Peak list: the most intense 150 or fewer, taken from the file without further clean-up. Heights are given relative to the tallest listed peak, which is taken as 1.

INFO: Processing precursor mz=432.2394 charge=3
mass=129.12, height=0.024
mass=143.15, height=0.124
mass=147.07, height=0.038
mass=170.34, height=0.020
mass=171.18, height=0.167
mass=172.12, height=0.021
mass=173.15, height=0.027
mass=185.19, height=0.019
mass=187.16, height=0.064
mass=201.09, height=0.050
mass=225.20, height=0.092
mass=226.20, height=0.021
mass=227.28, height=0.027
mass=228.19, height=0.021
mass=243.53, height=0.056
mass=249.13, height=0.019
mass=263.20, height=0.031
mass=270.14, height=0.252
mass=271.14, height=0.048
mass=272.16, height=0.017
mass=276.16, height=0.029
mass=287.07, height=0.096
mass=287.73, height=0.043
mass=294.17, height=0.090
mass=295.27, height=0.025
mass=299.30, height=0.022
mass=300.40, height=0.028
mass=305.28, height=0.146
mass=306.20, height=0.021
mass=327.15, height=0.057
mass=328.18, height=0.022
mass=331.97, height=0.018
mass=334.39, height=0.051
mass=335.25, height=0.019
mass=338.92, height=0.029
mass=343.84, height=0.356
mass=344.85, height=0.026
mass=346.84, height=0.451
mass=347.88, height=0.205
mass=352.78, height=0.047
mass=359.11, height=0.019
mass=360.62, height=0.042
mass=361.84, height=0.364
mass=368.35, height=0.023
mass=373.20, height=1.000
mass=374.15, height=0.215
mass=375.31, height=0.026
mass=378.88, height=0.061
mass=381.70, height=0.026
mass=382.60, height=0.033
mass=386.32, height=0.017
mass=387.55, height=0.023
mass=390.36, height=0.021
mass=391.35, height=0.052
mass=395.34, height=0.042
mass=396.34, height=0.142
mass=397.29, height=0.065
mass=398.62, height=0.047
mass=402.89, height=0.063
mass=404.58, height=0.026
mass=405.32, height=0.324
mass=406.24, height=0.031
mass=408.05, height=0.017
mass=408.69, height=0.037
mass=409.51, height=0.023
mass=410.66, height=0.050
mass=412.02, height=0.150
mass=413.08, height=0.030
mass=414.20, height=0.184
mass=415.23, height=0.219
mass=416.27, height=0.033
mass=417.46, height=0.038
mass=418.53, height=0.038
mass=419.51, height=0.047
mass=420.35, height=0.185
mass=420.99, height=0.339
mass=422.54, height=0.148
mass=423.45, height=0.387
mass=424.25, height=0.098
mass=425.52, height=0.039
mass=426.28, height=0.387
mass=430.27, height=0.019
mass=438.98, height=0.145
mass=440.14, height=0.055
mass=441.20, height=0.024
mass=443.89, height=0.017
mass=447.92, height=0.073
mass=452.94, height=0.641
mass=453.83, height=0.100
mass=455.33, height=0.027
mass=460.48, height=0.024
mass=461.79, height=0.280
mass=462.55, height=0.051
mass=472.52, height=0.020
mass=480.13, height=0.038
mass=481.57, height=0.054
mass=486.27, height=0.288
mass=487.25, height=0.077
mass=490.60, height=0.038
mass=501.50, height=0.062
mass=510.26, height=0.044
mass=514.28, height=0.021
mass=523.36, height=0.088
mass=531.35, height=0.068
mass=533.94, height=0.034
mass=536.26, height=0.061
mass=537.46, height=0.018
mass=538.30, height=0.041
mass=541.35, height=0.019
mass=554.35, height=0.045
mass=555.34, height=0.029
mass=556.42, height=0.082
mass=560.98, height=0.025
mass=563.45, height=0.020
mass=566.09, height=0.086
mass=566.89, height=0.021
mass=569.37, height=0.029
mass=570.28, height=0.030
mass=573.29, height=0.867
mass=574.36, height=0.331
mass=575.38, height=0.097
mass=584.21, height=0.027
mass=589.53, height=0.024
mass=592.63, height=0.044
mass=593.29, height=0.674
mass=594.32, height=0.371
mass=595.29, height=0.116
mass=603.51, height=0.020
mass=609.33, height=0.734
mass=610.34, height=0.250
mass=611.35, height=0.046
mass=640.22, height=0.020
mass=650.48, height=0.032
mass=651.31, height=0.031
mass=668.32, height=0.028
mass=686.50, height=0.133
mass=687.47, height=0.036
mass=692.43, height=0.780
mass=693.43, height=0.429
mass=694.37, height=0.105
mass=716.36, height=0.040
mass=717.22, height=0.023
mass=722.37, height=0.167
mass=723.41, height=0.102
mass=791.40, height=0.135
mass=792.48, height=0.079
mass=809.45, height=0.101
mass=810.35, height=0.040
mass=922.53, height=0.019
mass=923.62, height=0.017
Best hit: KFFGELSLPEK, probability 99%
Modified residues: none | Molecular formula: C62H95N13O17 | Precursor error: -0.4 ppm | Explained intensity: 44% | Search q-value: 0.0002 | Protein match: Elongation factor 1-gamma (KP509_09G069500, A0A8T2U3M3)
Interpreted peaks: [(147.07, "y_1"), (287.07, "y_5++"), (305.28, "b_5++"), (343.84, "y_6++"), (361.84, "b_6++"), (373.20, "y_3"), (374.15, "y_3 M+1"), (396.34, "b_7-H2O++"), (405.32, "b_7++"), (426.28, "parent-H2O+++"), (452.94, "b_8-H2O++"), (461.79, "b_8++"), (486.27, "y_4"), (487.25, "y_4 M+1"), (573.29, "y_5"), (574.36, "y_5 M+1"), (609.33, "b_5"), (610.34, "b_5 M+1"), (686.50, "y_6"), (687.47, "y_6 M+1"), (722.37, "b_6"), (723.41, "b_6 M+1"), (791.40, "b_7-H2O"), (792.48, "b_7-H2O M+1"), (809.45, "b_7"), (810.35, "b_7 M+1"), (922.53, "b_8")]

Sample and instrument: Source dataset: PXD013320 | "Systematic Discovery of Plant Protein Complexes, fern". Taxonomy: Ceratopteris richardii. Frozen fronds powdered, extracted in Tris/NaCl/NP40 buffer, fractionated by SEC (BioSep SEC-s4000), SP3 bead digestion with trypsin, C18 desalting, Orbitrap Fusion data-dependent CID, 75 min gradient. The sample: run type: fraction series; material: frond extract; extract: native extract, size exclusion chromatography. Protein digestion was performed with trypsin. Recorded on Orbitrap Fusion. Fragments were measured at unit resolution, so match them within 0.5 m/z.